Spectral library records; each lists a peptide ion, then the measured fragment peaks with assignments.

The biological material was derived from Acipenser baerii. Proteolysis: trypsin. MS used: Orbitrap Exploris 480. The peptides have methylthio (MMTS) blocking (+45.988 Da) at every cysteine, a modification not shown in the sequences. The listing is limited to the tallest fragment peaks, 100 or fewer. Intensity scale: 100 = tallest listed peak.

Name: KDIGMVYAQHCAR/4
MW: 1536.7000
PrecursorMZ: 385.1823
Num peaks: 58
102.091 18
104.053 35 imm M
110.072 23 imm H
120.085 2
123.117 15
129.102 9
136.075 100 imm Y
141.102 7
145.049 2
147.096 3
158.093 4 y(1)-NH3
167.031 2
175.119 15 y(1)
200.104 6 int. AQ
202.107 38
207.113 23
215.121 4
221.091 5
225.135 3
235.133 20
243.141 28
246.156 7 y(2)
249.098 8
263.139 5 int. VY
278.063 3
284.184 7
301.151 18
326.113 5
330.640 5 y(5)(2+)
337.162 3 int. AQH
339.203 4 b(3)-H2O
345.239 3
375.172 6
395.159 31
398.098 3
402.214 4
414.235 30 b(4)
432.193 6
445.256 3
447.689 24 y(7)(2+)
469.277 8
485.282 8
515.189 4 y(4)-NH3
532.212 80 y(4)
545.275 30 b(5)
585.374 14
642.255 33
643.250 15 y(5)-NH3
660.270 36 y(5)
668.448 6
670.213 10
685.394 20
696.270 12
713.400 5
731.308 66 y(6)
868.555 5
877.346 5 y(7)-NH3
894.381 9
Chance of being right: 99%